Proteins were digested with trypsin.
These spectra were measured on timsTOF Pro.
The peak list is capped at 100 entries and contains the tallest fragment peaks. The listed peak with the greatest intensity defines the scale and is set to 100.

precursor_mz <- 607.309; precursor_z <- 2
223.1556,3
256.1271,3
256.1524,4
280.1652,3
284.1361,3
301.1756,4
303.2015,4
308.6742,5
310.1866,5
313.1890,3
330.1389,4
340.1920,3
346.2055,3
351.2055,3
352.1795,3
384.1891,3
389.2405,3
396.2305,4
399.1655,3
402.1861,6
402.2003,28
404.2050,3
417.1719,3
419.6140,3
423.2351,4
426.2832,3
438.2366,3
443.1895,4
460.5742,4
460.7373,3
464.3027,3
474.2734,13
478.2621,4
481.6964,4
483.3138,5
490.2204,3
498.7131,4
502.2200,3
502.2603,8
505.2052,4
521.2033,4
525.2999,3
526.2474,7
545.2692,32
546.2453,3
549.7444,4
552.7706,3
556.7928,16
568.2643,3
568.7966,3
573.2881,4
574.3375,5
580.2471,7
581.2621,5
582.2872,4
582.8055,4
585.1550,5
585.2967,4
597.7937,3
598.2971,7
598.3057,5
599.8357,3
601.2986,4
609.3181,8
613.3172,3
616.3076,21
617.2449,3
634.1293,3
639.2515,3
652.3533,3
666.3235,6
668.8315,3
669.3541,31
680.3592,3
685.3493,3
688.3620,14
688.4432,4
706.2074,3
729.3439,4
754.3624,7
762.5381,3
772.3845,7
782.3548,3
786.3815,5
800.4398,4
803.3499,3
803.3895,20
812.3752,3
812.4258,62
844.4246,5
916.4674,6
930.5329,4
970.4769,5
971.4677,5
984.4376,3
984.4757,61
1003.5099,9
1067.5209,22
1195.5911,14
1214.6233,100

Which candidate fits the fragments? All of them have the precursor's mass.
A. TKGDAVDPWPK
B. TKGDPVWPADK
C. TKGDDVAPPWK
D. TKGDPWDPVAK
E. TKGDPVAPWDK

E, which is TKGDPVAPWDK. Tally of matched b and y ions: 6 for A, 6 for B, 5 for C, 5 for D and 8 for E.

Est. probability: 90%
Fragment ions:
- 384.1891: b4-H2O
- 399.1655: PWD internal
- 402.2003: b4
- 545.2692: y4
- 556.7928: y10^2
- 598.2971: y5-H2O
- 598.3057: parent-H2O^2
- 616.3076: y5
- 666.3235: PVAPWD internal
- 669.3541: b7
- 812.4258: y7
- 984.4757: y9
- 1067.5209: b10